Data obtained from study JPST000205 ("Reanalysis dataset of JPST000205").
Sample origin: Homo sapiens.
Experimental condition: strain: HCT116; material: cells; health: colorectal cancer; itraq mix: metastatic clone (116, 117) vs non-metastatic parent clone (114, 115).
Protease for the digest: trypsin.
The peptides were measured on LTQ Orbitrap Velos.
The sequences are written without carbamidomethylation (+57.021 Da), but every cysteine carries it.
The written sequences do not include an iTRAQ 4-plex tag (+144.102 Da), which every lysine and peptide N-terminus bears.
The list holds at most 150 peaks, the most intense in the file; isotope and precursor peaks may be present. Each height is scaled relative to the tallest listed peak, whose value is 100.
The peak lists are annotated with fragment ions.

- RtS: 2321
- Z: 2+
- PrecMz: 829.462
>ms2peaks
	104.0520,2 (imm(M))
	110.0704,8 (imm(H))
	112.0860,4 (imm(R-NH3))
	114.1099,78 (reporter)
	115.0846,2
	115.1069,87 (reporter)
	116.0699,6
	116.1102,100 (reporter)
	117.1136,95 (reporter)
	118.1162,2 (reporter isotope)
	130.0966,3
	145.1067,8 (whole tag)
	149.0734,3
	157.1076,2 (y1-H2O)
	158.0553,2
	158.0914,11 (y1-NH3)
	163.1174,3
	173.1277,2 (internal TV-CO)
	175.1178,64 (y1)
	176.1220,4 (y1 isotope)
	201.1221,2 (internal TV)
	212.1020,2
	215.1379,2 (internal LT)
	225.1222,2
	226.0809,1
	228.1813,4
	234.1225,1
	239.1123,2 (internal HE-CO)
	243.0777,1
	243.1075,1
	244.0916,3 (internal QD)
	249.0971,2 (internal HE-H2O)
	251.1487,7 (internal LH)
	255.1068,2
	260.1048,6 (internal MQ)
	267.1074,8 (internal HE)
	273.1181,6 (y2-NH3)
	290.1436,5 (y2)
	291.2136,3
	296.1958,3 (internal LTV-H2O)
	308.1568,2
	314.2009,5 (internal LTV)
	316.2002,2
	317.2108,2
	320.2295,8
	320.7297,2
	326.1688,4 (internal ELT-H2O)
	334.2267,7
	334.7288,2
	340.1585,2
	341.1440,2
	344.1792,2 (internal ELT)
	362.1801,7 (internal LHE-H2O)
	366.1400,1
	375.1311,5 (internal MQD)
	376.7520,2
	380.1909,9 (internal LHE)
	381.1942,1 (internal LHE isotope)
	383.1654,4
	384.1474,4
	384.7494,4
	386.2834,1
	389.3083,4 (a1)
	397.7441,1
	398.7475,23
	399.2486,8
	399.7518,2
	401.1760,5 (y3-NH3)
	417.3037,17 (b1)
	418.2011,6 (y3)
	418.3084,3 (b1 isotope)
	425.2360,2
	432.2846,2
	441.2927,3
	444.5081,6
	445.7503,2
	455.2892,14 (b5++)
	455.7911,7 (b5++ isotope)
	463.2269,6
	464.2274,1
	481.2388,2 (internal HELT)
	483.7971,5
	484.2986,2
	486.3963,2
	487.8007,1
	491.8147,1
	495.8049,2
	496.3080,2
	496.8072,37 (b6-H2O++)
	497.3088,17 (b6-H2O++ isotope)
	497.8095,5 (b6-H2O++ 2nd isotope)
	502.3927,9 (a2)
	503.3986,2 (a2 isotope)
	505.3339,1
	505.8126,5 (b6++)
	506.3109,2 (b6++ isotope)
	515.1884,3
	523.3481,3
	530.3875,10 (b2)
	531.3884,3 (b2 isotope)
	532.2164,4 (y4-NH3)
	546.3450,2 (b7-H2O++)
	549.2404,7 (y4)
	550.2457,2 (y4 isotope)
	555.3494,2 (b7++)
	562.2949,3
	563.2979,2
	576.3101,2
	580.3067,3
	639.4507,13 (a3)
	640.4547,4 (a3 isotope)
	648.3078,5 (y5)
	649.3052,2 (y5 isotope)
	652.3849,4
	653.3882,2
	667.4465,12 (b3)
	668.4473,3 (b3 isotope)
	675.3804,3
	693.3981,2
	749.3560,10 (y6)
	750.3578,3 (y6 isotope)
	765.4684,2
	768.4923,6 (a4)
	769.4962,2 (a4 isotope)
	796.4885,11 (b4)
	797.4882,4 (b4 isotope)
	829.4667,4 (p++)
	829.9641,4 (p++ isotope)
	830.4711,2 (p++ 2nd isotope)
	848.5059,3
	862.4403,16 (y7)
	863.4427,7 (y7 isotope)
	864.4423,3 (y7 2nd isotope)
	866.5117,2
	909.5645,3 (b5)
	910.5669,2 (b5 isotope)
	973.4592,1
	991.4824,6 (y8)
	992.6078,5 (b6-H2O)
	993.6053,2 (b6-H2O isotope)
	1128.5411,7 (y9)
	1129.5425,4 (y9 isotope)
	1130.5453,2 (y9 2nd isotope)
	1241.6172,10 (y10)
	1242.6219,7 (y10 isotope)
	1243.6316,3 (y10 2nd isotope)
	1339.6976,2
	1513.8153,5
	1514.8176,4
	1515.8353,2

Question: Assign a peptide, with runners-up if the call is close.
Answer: KLHELTVMQDR
ID confidence: almost certain, 99%

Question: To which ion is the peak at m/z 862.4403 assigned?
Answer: You are looking at y7 at m/z 862.4403, which corresponds to the last 7 residues (LTVMQDR), charge 1+.

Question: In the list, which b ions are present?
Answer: b1, b2, b3, b4, b5, b6 and b7.

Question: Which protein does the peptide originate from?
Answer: Kinesin-1 heavy chain (KIF5B, P33176), residues 764 to 774.

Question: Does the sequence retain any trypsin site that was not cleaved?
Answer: Yes; the enzyme missed 1, after K1.